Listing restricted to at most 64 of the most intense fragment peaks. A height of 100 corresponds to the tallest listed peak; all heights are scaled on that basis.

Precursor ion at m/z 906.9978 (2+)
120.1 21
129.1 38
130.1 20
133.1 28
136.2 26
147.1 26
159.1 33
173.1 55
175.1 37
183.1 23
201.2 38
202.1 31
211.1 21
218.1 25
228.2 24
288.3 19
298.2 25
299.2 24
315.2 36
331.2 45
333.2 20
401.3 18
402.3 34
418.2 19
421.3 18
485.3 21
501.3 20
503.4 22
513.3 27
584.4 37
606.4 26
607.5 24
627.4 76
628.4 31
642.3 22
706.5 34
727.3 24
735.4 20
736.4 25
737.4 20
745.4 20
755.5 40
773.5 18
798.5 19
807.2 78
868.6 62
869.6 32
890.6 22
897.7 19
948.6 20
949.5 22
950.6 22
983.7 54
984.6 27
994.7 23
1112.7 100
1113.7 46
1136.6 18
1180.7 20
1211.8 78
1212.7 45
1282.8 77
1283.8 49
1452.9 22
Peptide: TVC[Carbamidomethyl]GLAVEDIKPELLR
Confidence: 0.99
Mods: carbamidomethylation on C3; Chemical formula: C79H137N21O25S; Precursor mass error: -0.3 ppm; Share of listed intensity explained: 55%; Cleavages seen: 13 of 15; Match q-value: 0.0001
Marked peaks:
120.1 21 unknown
129.1 38 unknown
130.1 20 unknown
133.1 28 unknown
136.2 26 unknown
147.1 26 unknown
159.1 33 unknown
173.1 55 a2
175.1 37 y1
183.1 23 b2-18
201.2 38 b2
202.1 31 unknown
211.1 21 unknown
218.1 25 unknown
228.2 24 unknown
288.3 19 y2
298.2 25 unknown
299.2 24 unknown
315.2 36 unknown
331.2 45 unknown
333.2 20 a3
401.3 18 y3
402.3 34 unknown
418.2 19 b4
421.3 18 unknown
485.3 21 unknown
501.3 20 unknown
503.4 22 a5
513.3 27 b5-18 or y4-17
584.4 37 b6-18
606.4 26 y10(2+)
607.5 24 unknown
627.4 76 y5
628.4 31 y5+i
642.3 22 y11(2+) or b12(2+)
706.5 34 unknown
727.3 24 unknown
735.4 20 unknown
736.4 25 unknown
737.4 20 unknown
745.4 20 unknown
755.5 40 y6
773.5 18 unknown
798.5 19 unknown
807.2 78 y14(2+)
868.6 62 y7
869.6 32 y7+i
890.6 22 unknown
897.7 19 unknown
948.6 20 unknown
949.5 22 unknown
950.6 22 unknown
983.7 54 y8
984.6 27 y8+i
994.7 23 unknown
1112.7 100 y9
1113.7 46 y9+i
1136.6 18 unknown
1180.7 20 unknown
1211.8 78 y10
1212.7 45 y10+i
1282.8 77 y11
1283.8 49 unknown
1452.9 22 y13

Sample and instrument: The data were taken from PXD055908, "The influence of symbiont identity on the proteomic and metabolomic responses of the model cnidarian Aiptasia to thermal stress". The specimen is from Exaiptasia diaphana. Recorded for this sample: material: host tissue fraction (symbionts removed). Enzyme: trypsin. Data were collected with HCD fragmentation on Orbitrap Fusion Lumos. The fragment scans are low resolution (about ±0.5 m/z).